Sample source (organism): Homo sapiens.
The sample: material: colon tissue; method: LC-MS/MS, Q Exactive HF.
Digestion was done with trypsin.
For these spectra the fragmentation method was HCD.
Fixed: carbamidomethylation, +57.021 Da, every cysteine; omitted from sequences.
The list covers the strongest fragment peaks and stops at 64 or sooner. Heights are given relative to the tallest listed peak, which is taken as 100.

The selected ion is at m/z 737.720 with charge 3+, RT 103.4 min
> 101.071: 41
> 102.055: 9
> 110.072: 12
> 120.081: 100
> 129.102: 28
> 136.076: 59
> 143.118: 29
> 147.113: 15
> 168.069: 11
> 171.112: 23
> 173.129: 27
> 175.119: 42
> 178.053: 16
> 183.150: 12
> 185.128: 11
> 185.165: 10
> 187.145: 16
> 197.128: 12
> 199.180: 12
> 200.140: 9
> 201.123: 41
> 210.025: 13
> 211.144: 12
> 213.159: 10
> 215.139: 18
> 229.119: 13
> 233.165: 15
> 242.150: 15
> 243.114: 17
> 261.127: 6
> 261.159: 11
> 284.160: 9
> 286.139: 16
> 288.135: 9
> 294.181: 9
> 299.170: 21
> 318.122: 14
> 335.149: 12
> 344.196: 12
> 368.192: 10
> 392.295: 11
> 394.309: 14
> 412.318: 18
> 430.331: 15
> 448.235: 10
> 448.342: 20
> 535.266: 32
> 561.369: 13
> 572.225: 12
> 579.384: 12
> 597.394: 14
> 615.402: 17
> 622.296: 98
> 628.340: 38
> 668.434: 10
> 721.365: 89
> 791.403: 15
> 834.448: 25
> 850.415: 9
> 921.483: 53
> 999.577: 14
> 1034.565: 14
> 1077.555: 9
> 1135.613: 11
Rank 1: GLQSSQGLTGFTLSLVSSLCR (very high, 99%)
Monoisotopic mass: 2210.1365 Da
Share of listed intensity explained: 58%
Source protein: Spindle and centriole-associated protein 1 (SPICE1, Q8N0Z3)
Organism: Homo sapiens
Observed mass: 2210.138 Da
Peak assignments: 120.081: immonium F; 622.296: y5; 721.365: y6; 921.483: y8; 175.119: y1; 201.123: internal LS; 101.071: immonium Q; 535.266: y4; 143.118: a2; 173.129: internal LS-CO; 834.448: y7; 171.112: b2; 299.170: b3; 215.139: internal LT; 187.145: internal LT-CO; 242.150: internal LQ; 1034.565: y9; 318.122: y2-NH3; 335.149: y2; 197.128: internal LT-H2O; 1135.613: y10; 213.159: internal LV; 368.192: b4-H2O; 185.165: internal LV-CO; 448.235: y3; 1077.555: y20^2+